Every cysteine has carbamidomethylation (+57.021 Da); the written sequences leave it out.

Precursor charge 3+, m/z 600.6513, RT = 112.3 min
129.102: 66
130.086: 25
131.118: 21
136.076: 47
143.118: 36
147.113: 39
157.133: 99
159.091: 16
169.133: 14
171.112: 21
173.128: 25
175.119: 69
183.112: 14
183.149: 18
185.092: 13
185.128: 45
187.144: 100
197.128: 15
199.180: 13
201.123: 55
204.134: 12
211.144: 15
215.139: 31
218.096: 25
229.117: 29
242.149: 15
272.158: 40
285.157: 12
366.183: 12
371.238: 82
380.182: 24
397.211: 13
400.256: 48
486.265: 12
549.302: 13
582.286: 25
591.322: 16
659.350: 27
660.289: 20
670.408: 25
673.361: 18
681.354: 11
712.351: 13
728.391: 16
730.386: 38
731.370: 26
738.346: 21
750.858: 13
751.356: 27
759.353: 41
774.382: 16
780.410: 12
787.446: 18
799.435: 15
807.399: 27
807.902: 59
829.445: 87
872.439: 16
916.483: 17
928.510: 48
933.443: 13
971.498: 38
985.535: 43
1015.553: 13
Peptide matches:
1. GRGM[+15.9949]GANVIVTEIDPVR (99%)
PTMs: oxidation on M4 | Monoisotopic mass: 1798.9360 Da | Residues whose order the peaks leave open: G1-N7, E12-I13, P15-V16
Annotation:
m/z 175.119: y1+
m/z 285.157: int(ANV)
m/z 371.238: y3+
m/z 380.182: b8++
m/z 486.265: y4+
m/z 660.289: b7+
m/z 728.391: y6+
m/z 759.353: b8+
m/z 829.445: y7+
m/z 872.439: b9+
m/z 928.510: y8+
m/z 971.498: b10+

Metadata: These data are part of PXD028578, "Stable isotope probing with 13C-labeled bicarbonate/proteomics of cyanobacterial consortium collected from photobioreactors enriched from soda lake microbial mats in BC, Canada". The proteins were cleaved with trypsin. Acquired on Q Exactive with HCD.